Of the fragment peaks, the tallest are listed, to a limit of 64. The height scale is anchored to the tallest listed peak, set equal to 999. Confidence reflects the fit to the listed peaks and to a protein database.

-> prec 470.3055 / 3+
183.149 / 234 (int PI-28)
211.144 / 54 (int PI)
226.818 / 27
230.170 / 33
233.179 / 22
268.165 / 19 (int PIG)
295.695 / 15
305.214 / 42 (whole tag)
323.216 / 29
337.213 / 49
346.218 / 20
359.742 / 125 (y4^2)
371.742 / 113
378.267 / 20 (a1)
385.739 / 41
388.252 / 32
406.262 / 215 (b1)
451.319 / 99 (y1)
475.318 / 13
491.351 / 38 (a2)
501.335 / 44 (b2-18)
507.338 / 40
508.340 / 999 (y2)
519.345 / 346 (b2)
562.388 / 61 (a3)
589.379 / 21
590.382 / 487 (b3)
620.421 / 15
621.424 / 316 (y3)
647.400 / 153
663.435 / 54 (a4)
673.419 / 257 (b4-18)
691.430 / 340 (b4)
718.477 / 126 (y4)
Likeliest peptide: [+304.2071]-TLATPIGK[+304.2071] - very high
Modifications: a TMTpro tag on the N-terminus and a TMTpro tag on K8
Formula: C52[13C]14H115N11[15N]4O17
Calculated mass: 1407.8946 Da
Intensity explained: 86%
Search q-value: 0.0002
Source protein: Small ribosomal subunit protein bS6 (rpsF, Q6MRP3)
Position in protein: 53-60
Observed mass: 1407.895 Da

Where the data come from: Sample organism: Bdellovibrio bacteriovorus HD100. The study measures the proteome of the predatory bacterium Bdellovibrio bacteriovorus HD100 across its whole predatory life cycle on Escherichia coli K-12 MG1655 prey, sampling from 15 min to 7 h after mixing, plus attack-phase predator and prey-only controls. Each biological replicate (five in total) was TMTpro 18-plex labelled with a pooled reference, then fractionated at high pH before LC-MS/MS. Experimental condition: strain: HD100 and K-12 MG1655; material: cell pellet; genotype: wild type; medium: Ca/HEPES buffer. The protein sample was treated with trypsin for digestion. The peptides were measured on Orbitrap Fusion Lumos.